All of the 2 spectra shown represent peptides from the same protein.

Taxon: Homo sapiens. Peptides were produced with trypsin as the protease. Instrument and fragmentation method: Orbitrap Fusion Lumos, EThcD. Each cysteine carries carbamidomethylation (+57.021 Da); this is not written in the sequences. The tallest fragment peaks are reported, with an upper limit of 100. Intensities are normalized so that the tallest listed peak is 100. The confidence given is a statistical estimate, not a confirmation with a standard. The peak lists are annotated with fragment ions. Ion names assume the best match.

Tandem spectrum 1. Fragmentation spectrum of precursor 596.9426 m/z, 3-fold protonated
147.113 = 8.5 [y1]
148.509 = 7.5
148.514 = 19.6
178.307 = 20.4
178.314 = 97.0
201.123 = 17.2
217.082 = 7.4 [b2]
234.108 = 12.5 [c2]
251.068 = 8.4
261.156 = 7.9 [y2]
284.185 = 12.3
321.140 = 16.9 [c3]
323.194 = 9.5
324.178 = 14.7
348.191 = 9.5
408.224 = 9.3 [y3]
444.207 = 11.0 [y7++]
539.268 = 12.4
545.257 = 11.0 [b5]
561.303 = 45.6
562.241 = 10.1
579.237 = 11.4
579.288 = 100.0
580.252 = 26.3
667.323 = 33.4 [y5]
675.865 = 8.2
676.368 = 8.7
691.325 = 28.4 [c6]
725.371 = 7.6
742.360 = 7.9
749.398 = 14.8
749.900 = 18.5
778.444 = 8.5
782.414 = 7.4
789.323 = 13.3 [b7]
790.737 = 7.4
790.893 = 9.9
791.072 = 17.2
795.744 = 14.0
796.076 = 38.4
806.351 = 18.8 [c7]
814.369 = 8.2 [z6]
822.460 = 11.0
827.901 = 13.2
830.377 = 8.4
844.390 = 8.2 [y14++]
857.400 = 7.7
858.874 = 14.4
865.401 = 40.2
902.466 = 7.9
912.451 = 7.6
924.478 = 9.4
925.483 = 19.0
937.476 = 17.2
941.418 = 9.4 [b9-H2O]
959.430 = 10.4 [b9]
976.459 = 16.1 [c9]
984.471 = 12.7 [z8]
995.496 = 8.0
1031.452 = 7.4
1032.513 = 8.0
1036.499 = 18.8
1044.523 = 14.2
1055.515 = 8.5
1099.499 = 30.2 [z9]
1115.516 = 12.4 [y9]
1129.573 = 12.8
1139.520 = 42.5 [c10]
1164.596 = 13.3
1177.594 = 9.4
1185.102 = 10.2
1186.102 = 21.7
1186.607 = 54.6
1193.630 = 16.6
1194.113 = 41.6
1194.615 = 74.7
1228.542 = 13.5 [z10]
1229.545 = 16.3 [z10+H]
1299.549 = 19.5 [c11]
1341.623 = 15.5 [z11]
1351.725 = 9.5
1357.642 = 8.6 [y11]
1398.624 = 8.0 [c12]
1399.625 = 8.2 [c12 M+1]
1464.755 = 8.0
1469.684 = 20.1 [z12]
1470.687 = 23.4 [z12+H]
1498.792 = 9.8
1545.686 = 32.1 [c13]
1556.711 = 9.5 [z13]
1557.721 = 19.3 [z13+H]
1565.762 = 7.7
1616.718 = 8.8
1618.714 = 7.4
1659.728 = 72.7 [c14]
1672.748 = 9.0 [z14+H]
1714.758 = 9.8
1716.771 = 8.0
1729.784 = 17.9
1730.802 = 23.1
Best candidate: TDSQLEDLGYCVFNK [firm]

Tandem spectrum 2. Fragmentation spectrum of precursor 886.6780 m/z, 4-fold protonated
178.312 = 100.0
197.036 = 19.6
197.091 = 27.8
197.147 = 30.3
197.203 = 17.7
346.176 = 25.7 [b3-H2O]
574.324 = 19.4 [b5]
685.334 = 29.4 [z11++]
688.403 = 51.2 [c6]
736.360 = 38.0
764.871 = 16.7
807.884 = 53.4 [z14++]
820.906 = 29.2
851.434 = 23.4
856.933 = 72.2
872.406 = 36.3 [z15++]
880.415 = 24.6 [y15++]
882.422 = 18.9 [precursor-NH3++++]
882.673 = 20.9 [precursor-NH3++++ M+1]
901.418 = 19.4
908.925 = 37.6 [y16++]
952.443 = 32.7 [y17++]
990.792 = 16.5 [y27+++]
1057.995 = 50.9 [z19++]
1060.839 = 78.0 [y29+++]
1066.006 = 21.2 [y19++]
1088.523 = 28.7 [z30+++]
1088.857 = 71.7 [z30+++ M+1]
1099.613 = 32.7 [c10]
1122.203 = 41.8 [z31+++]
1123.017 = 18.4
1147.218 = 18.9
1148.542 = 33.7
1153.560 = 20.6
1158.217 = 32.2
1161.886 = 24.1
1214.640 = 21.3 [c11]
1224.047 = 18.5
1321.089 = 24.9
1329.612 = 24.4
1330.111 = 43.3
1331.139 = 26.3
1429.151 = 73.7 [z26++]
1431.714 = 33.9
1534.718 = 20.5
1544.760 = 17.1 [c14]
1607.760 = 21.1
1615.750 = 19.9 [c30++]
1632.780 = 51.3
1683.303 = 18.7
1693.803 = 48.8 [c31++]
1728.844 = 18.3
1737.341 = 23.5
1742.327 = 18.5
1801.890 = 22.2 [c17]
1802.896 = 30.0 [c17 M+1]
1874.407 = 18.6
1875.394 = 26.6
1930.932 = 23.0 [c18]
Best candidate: YTVPLPSPVQDSENLSGESGTFYEGTDDKVRR [firm]

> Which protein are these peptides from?
Microtubule-associated protein 2 (MAP2, P11137).